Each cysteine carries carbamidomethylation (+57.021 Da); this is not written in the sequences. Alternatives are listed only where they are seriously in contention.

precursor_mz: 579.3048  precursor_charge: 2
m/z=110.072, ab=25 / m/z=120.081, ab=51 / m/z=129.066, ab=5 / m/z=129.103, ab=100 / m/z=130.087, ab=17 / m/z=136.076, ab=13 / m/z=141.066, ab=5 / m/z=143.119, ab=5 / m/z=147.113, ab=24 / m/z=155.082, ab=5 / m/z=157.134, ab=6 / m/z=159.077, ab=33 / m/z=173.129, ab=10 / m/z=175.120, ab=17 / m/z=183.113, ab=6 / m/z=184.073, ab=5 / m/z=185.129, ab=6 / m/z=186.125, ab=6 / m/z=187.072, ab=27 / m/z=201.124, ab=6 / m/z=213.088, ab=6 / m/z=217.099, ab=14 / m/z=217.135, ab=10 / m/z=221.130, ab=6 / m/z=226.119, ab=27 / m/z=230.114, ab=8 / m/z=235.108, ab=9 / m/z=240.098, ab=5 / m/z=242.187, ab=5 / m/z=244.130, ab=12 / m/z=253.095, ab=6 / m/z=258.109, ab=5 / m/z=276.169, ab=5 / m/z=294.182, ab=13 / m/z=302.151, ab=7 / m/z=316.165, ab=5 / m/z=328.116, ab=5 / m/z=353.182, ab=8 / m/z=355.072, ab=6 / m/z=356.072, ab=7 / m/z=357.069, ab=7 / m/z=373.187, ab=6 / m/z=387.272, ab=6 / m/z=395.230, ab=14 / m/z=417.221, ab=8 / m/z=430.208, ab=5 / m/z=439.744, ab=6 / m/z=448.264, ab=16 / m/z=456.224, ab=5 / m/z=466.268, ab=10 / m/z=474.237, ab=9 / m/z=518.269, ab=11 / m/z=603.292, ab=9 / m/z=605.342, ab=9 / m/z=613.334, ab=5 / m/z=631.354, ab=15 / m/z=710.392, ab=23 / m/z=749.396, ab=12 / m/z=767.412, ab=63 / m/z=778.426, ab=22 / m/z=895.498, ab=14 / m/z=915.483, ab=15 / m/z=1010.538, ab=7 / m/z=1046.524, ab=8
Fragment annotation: 147.113 -> y1, 294.182 -> y2, 395.230 -> y3, 466.268 -> y4, 613.334 -> y5, 710.392 -> y6, 767.412 -> y7, 895.498 -> y8, 448.264 -> y8++, 1010.538 -> y9, 129.103 -> y1-H2O, 130.087 -> y1-NH3, 276.169 -> y2-H2O, 749.396 -> y7-H2O, 439.744 -> y8-NH3++, 373.187 -> b3-H2O, 430.208 -> b4-H2O, 235.108 -> a2, 302.151 -> int(GPF), 316.165 -> int(PFA), 120.081 -> imm F
Call: FDKGPFATFK [0.99]
Formula: C57H80N12O14 | Theoretical neutral mass: 1156.5917 Da | Explained intensity: 49% | Bond coverage: 9 of 9 | From protein: WD repeat-containing protein 82 (WDR82, Q6UXN9) | Observed mass: 1156.595 Da

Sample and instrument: The sample derives from Homo sapiens. Fragmentation was carried out by HCD.